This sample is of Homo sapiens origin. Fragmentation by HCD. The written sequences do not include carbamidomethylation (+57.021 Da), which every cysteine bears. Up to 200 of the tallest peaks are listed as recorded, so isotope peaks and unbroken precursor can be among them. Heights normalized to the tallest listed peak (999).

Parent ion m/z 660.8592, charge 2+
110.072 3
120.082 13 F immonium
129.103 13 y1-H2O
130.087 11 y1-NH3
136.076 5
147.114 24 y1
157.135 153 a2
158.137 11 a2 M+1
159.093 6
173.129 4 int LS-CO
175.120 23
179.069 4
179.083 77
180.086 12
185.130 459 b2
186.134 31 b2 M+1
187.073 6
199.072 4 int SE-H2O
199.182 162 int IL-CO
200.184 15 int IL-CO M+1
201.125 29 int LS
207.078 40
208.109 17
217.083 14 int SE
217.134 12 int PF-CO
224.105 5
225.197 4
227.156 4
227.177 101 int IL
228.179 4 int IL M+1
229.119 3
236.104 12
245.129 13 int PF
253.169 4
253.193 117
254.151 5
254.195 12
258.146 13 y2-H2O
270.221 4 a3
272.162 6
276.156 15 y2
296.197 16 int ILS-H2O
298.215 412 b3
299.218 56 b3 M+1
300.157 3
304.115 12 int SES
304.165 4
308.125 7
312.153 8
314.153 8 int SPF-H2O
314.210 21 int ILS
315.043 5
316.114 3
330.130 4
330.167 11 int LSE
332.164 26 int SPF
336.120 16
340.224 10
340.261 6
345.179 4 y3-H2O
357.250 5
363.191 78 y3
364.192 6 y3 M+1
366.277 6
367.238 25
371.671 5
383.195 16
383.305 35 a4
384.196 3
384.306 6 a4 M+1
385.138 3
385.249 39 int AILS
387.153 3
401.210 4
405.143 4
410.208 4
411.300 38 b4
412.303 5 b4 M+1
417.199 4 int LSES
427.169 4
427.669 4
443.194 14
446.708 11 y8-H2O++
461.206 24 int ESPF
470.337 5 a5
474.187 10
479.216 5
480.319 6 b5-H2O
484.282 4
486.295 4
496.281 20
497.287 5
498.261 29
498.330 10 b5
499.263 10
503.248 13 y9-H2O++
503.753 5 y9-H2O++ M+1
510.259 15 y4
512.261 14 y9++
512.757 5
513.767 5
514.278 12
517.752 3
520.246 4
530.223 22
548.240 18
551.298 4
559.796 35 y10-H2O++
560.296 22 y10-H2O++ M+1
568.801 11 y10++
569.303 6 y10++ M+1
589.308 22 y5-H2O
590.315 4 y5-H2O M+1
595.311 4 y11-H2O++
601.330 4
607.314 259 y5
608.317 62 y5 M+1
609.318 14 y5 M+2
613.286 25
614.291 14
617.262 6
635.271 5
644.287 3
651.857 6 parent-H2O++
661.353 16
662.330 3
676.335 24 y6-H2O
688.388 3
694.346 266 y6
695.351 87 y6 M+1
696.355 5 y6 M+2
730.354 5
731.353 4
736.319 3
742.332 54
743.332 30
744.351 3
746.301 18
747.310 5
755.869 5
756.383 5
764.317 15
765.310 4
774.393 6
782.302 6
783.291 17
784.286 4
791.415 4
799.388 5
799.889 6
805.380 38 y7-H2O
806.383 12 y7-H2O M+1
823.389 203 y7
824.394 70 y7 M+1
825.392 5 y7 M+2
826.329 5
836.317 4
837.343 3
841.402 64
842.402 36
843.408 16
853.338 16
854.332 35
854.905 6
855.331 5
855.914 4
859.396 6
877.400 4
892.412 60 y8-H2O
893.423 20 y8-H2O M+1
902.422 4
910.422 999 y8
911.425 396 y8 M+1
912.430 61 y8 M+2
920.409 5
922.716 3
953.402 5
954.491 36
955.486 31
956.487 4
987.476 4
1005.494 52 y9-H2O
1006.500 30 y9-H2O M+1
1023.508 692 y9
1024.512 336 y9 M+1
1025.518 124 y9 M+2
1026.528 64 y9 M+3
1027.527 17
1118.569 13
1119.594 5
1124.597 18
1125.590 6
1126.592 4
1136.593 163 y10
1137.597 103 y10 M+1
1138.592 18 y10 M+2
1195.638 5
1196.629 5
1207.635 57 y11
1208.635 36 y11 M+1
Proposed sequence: LAILSESPFSEK (prob. 99%)
Mods: none; Molecular formula: C60H97N13O20; Precursor error: +5.0 ppm; Share of listed intensity explained: 83%; Protein match: Zinc finger and SCAN domain-containing protein 20 (ZSCAN20, P17040); Protein's organism: Homo sapiens; Precursor neutral mass: 1319.704 Da